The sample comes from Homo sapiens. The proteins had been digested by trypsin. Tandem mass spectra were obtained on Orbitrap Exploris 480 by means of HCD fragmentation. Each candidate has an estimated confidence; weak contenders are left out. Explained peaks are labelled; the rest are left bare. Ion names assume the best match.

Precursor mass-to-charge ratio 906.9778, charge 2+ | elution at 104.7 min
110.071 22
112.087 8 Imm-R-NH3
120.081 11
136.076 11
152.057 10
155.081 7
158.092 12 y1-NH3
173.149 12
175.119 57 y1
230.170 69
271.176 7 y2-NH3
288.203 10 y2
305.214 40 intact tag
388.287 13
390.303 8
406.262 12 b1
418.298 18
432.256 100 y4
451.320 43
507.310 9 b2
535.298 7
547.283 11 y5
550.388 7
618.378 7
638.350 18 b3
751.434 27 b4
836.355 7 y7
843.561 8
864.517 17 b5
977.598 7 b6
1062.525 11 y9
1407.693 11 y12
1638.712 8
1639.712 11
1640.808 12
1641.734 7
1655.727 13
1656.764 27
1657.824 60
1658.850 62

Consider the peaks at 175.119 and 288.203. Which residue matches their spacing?
With a residue mass of 113.084, leucine or isoleucine (L/I) matches the gap of 113.084.

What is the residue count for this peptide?
13 residues in total.

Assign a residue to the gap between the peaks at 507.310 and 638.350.
gap=131.040; residue=methionine (M); residue mass=131.040

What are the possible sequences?
1. (tmtpro)-TTMILLC(cam)EDGSLR, probability 99%

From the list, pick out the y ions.
y1, y2, y4, y5, y7, y9 and y12.